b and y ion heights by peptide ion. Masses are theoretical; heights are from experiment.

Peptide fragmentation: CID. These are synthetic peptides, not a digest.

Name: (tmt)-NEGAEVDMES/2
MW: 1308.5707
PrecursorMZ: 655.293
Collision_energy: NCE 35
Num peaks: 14
235.092 10 y2
344.213 5 b1
366.133 8 y3
473.256 20 b2
481.160 28 y4
530.277 5 b3
580.228 18 y5
601.314 30 b4
709.271 8 y6
730.357 45 b5
829.425 100 b6
837.329 3 y8
944.452 70 b7
1075.493 45 b8

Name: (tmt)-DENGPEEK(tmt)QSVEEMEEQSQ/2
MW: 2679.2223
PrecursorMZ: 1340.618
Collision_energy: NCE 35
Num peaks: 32
474.240 8 b2
588.283 14 b3
645.304 9 b4
742.357 3 b5
743.383 8 b9²⁺
751.293 2 y6
786.899 9 b10²⁺
836.433 12 b11²⁺
871.399 19 b6
880.335 2 y7
900.954 36 b12²⁺
965.476 60 b13²⁺
1000.442 26 b7
1009.378 3 y8
1018.470 2 y15²⁺
1030.996 40 b14²⁺
1095.517 80 b15²⁺
1108.446 1 y9
1160.039 93 b16²⁺
1168.524 19 y18²⁺
1195.478 2 y10
1224.068 100 b17²⁺
1267.584 52 b18²⁺
1323.537 10 y11
1357.700 11 b8
1485.759 22 b9
1572.791 8 b10
1671.859 17 b11
1680.795 18 y12
1800.902 13 b12
1809.837 10 y13
1929.944 8 b13

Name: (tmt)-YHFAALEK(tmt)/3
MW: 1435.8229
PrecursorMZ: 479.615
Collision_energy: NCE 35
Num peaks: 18
265.650 2 b2²⁺
309.705 4 y3²⁺
339.184 25 b3²⁺
345.223 1 y4²⁺
374.703 60 b4²⁺
376.276 27 y1
410.221 100 b5²⁺
454.276 3 y6²⁺
466.763 31 b6²⁺
505.318 50 y2
530.292 17 b2
531.284 21 b7²⁺
618.402 23 y3
677.361 3 b3
689.440 24 y4
748.398 4 b4
760.477 5 y5
819.435 5 b5

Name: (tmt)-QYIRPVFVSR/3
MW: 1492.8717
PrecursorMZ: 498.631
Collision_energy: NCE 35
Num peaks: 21
175.119 19 y1
262.151 3 y2
304.182 6 y5²⁺
352.708 9 y6²⁺
358.229 13 b1
361.219 5 y3
395.742 100 b4²⁺
430.759 4 y7²⁺
444.269 4 b5²⁺
487.301 14 y8²⁺
493.803 10 b6²⁺
508.288 24 y4
521.292 30 b2
567.337 42 b7²⁺
568.832 11 y9²⁺
607.356 8 y5
616.871 47 b8²⁺
634.376 18 b3
660.387 90 b9²⁺
704.409 94 y6
790.477 1 b4

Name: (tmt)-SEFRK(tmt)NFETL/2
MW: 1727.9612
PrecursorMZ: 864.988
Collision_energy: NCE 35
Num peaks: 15
317.202 2 b1
446.245 7 b2
553.840 5 b5²⁺
568.835 2 y7²⁺
593.313 2 b3
610.861 16 b6²⁺
642.369 28 y8²⁺
684.395 9 b7²⁺
706.890 3 y9²⁺
749.414 100 b4
799.441 37 b9²⁺
980.561 7 y6
1136.662 2 y7
1283.731 8 y8
1412.774 2 y9

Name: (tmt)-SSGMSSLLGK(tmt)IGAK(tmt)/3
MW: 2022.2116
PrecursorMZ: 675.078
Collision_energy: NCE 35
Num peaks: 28
317.202 5 b1
376.276 23 y1
404.234 5 b2
447.313 9 y2
461.256 9 b3
487.842 9 y5²⁺
504.334 62 y3
516.352 45 y6²⁺
572.895 30 y7²⁺
592.296 14 b4
617.418 46 y4
629.437 11 y8²⁺
679.328 4 b5
703.908 100 b10²⁺
716.469 25 y10²⁺
760.450 61 b11²⁺
766.360 14 b6
781.989 7 y11²⁺
788.960 29 b12²⁺
810.500 29 y12²⁺
824.479 25 b13²⁺
854.016 39 y13²⁺
879.444 18 b7
974.676 4 y5
992.528 16 b8
1031.698 18 y6
1049.550 7 b9
1144.782 4 y7

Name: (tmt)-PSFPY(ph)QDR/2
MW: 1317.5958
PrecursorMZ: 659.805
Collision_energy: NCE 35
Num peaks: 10
290.146 5 y2
414.255 47 b2
418.204 5 y3
561.323 99 b3
758.287 82 y5
901.406 13 b5
905.355 47 y6
992.387 14 y7
1029.464 15 b6
1144.491 100 b7

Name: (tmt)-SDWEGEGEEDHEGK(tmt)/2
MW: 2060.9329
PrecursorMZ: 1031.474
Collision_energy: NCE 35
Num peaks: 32
317.202 2 b1
376.276 7 y1
432.229 38 b2
433.297 36 y2
562.340 14 y3
618.308 7 b3
629.791 2 y9²⁺
658.302 3 y10²⁺
699.399 100 y4
747.351 32 b4
750.807 1 b11²⁺
804.373 8 b5
814.426 14 y5
815.329 11 b12²⁺
843.839 5 b13²⁺
873.376 3 y13²⁺
933.415 34 b6
943.468 21 y6
990.437 9 b7
1072.511 3 y7
1119.479 16 b8
1129.532 32 y8
1248.522 13 b9
1258.575 3 y9
1315.596 30 y10
1363.549 89 b10
1444.639 5 y11
1500.608 8 b11
1629.650 15 b12
1630.718 37 y12
1686.672 3 b13
1745.745 2 y13

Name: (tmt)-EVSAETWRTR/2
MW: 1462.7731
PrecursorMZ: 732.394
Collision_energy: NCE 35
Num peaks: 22
276.167 12 y2
359.213 69 b1
360.201 8 y5²⁺
432.268 4 y3
458.281 38 b2
503.757 8 y8²⁺
545.313 31 b3
553.291 100 y9²⁺
594.814 38 b8²⁺
616.350 27 b4
618.347 15 y4
645.338 77 b9²⁺
719.395 69 y5
745.393 96 b5
846.441 23 b6
848.437 12 y6
919.474 12 y7
1006.506 27 y8
1032.520 12 b7
1105.575 42 y9
1188.621 23 b8
1289.669 35 b9

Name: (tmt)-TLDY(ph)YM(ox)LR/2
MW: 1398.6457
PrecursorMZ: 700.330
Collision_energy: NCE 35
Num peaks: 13
288.203 8 y2
331.218 13 b1
435.238 1 y3
444.302 11 b2
559.329 100 b3
598.302 8 y4
802.359 9 b4
841.331 64 y5
956.358 14 y6
965.422 16 b5
1069.442 16 y7
1112.457 12 b6
1225.541 15 b7